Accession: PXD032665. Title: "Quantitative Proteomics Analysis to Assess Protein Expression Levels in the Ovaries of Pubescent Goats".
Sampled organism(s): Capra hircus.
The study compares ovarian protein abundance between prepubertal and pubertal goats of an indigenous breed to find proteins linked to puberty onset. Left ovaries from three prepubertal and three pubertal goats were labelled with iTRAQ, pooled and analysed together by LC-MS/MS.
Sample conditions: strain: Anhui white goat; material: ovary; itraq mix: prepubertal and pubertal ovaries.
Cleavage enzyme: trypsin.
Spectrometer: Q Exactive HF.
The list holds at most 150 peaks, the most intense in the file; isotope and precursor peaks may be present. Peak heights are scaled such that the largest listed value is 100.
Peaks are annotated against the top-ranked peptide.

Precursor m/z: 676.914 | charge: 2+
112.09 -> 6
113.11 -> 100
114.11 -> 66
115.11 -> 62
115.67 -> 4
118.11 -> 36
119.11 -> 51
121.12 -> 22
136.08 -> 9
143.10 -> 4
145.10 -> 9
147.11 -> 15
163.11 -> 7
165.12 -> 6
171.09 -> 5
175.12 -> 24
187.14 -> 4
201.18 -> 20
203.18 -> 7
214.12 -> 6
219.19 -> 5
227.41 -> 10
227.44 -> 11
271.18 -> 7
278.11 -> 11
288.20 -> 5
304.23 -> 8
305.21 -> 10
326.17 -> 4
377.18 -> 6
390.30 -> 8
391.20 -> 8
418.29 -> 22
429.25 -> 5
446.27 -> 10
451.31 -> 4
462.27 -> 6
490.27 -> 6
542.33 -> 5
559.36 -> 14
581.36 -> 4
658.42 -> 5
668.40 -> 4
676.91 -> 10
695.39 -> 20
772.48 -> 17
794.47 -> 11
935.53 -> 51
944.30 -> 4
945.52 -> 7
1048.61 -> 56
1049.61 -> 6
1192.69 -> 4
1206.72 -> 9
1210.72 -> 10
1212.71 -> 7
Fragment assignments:
175.12	y1
288.20	y2
446.27	y4
559.36	y5
658.42	y6
772.48	y7
935.53	y8
418.29	b1
581.36	b2
695.39	b3
794.47	b4
271.18	y2-NH3
429.25	y4-NH3
542.33	y5-NH3
1048.61	b7-NH3
390.30	a1
668.40	p-NH3^2
676.91	p^2
214.12	NV internal
278.11	YN internal
377.18	YNV internal
490.27	YNVI internal
112.09	immonium R-NH3
136.08	immonium Y
113.11	reporter
114.11	reporter
115.11	reporter
118.11	reporter
119.11	reporter
121.12	reporter
1049.61	b7-NH3+i
Call: [iTRAQ8plex]-IYNVIGTLR
How sure: 0.50
Alternatives: [iTRAQ8plex]-IYNVIGTIR [0.50]